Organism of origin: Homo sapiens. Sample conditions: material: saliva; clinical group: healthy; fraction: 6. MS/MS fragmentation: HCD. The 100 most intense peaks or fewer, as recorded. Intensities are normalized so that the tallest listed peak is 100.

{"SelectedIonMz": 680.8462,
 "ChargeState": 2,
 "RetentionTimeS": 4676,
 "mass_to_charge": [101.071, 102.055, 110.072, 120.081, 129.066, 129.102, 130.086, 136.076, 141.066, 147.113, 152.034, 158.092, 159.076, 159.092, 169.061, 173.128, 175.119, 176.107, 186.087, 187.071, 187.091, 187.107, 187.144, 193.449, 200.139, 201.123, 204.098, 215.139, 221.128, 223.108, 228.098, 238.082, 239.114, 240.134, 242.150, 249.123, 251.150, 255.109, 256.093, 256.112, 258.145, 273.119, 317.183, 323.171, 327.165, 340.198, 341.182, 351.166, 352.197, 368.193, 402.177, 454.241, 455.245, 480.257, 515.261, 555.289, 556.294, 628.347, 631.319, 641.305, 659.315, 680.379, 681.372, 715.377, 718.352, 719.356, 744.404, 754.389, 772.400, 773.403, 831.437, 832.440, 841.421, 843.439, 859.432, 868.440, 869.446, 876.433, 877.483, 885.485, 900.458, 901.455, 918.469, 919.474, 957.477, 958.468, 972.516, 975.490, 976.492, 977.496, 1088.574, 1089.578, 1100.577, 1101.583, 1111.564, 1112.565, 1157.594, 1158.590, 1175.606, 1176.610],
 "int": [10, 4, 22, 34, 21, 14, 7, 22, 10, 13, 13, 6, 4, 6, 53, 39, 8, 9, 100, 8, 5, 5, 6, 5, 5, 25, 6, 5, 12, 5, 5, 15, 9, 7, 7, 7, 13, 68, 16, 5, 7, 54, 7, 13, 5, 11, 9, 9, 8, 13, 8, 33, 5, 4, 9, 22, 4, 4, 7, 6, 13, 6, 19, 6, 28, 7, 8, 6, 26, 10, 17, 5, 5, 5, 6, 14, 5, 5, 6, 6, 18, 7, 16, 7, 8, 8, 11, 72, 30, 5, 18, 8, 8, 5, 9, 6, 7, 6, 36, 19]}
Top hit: GQSLGSLYTHLQG
Probability correct: 0.99
Lower-ranked matches: none in contention
Modifications: none
Elemental formula: C59H93N17O20
Theoretical neutral mass: 1359.6783 Da
Share of listed intensity explained: 67%
Bonds covered: 10 of 12
Protein's organism: Homo sapiens
Precursor neutral mass: 1359.678 Da
Peak assignments: {"204.098": "y2", "317.183": "y3", "454.241": "y4", "555.289": "y5", "718.352": "y6", "831.437": "y7", "918.469": "y8", "975.490": "y9", "1088.574": "y10", "1175.606": "y11", "186.087": "b2", "273.119": "b3", "1157.594": "b11", "187.071": "y2-NH3", "351.166": "y6-NH3^2", "900.458": "y8-H2O", "957.477": "y9-H2O", "958.468": "y9-NH3", "169.061": "b2-NH3", "255.109": "b3-H2O", "256.093": "b3-NH3", "368.193": "b4-H2O", "158.092": "a2", "173.128": "int SL-CO", "201.123": "int SL", "239.114": "int TH", "240.134": "int SLG-H2O", "242.150": "int LQ", "251.150": "int HL", "258.145": "int SLG", "352.197": "int THL", "402.177": "int YTH", "480.257": "int THLQ", "515.261": "int LYTH", "101.071": "imm. Q", "110.072": "imm. H", "136.076": "imm. Y", "187.091": "b2 isotope", "256.112": "b3-H2O isotope", "455.245": "y4 isotope", "556.294": "y5 isotope", "719.356": "y6 isotope", "832.440": "y7 isotope", "901.455": "y8-H2O isotope", "919.474": "y8 isotope", "976.492": "y9 isotope", "977.496": "y9 2nd isotope", "1089.578": "y10 isotope", "1158.590": "b11 isotope", "1176.610": "y11 isotope"}